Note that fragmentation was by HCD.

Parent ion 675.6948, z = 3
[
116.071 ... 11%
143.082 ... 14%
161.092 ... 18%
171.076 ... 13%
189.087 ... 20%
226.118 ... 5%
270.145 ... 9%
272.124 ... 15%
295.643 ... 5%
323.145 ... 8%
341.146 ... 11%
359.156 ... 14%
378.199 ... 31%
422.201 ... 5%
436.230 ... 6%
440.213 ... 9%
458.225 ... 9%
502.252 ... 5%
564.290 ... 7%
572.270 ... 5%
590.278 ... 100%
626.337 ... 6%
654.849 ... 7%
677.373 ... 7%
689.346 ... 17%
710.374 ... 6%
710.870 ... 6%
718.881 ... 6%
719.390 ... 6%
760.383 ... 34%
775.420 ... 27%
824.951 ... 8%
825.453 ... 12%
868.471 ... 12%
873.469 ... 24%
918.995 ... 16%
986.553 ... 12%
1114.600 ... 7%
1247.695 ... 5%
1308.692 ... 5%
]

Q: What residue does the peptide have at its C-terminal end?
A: That is lysine (K).

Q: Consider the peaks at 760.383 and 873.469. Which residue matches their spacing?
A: The residue matching the gap of 113.086 is leucine or isoleucine (L/I), residue mass 113.084.

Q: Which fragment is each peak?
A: 378.199 [y4], 590.278 [y6 +PD], 295.643 [y6++], 689.346 [y7 +V], 760.383 [y8 +A], 873.469 [y9 +I], 986.553 [y10 +I], 1114.600 [y11 +Q], 626.337 [y12++ +H], 1308.692 [y13 +G], 654.849 [y13++], 718.881 [y14++ +Q], 775.420 [y15++ +I], 824.951 [y16++ +V], 868.471 [y17++ +S], 918.995 [y18++ +T], 189.087 [b2 +ST], 572.270 [y6-H2O], 171.076 [b2-H2O], 272.124 [b3-H2O], 359.156 [b4-H2O], 458.225 [b5-H2O], 161.092 [a2], 323.145 [int(QGH)], 436.230 [int(IQGH)], 825.453 [y16++ isotope]

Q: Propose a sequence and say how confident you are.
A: STTSVIQGHQIIAVPDSGSK
Reliability: secure, 99%

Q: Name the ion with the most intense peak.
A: It is y6 at m/z 590.278: the last 6 residues (PDSGSK), charge 1+.

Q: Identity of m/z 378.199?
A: m/z 378.199 is y4: the last 4 residues (SGSK), charge 1+.

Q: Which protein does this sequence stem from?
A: AT-rich interactive domain-containing protein 2 (ARID2, Q68CP9), residues 1473 to 1492.

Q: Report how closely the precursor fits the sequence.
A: The calculated m/z comes out at 675.6919, for an error of +4.3 ppm.